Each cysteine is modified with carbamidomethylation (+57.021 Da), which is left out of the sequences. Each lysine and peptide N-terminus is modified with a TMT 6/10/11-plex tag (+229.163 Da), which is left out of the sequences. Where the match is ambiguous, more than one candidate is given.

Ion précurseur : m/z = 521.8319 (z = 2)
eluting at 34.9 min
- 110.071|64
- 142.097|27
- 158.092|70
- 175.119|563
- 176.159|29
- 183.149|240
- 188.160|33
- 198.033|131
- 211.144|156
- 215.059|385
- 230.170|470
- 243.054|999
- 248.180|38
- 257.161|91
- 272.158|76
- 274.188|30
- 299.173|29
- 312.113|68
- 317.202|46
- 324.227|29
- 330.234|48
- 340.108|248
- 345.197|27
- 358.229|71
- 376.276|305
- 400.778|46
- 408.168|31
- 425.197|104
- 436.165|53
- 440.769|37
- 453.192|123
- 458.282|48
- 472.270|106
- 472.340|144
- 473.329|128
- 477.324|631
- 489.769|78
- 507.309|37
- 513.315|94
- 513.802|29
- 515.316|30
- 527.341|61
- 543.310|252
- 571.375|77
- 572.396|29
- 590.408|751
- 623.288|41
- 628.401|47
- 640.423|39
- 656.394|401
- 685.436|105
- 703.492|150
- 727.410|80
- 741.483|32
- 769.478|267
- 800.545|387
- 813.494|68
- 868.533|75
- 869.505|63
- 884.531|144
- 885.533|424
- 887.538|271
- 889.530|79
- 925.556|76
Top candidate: QNALLVR
Probability: 0.30
Close rivals: QNAILVR (0.30); QNALIVR (0.30)
Marked peaks under the best match:
175.119: y1+
274.188: y2+
685.436: y6+
358.229: b1+
472.270: b2+
543.310: b3+
656.394: b4+
769.478: b5+
158.092: y1-NH3+
257.161: y2-NH3+
330.234: a1+
515.316: a3+
628.401: a4+
741.483: a5+
513.315: precursor-NH3++
299.173: internal NAL
230.170: whole tag

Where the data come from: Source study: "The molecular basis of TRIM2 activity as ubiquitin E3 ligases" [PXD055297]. Species in the dataset: Homo sapiens and Mus musculus. Sample details: method: TMT isobaric labelling, high pH reversed-phase fractionation, nanoLC-MS/MS DDA; fraction: fraction 10. The sample was digested using trypsin. Fragmentation used: HCD.